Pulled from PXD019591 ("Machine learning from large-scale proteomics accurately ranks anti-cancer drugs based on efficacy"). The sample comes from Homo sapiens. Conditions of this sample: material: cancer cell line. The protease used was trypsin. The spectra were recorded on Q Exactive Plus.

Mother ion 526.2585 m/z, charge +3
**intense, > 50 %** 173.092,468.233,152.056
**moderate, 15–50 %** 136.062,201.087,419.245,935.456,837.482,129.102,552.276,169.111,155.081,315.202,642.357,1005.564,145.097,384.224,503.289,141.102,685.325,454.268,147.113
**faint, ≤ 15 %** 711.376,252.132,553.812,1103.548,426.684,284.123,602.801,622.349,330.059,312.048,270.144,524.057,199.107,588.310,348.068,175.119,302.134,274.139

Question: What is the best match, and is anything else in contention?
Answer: AETATPAPVEKS[Phospho]PAK
Confidence: very strong

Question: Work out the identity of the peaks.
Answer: y1 147.113, y3 315.202, y8 935.456, y8^2 468.233, y10 1103.548, y10^2 552.276, y11^2 602.801, b2 201.087, b3 302.134, y1-18 129.102, y4-98 384.224, y8-98 837.482, y8-98^2 419.245, y10-98 1005.564, y10-98^2 503.289, y11-98^2 553.812, b3-18 284.123, a2 173.092, a3 274.139, TP internal 199.107, ATP-18 internal 252.132, ATP internal 270.144, PVEK internal 454.268

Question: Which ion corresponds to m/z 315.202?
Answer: The peak at m/z 315.202 comes from y3, that is, the last 3 residues (PAK), charge 1+.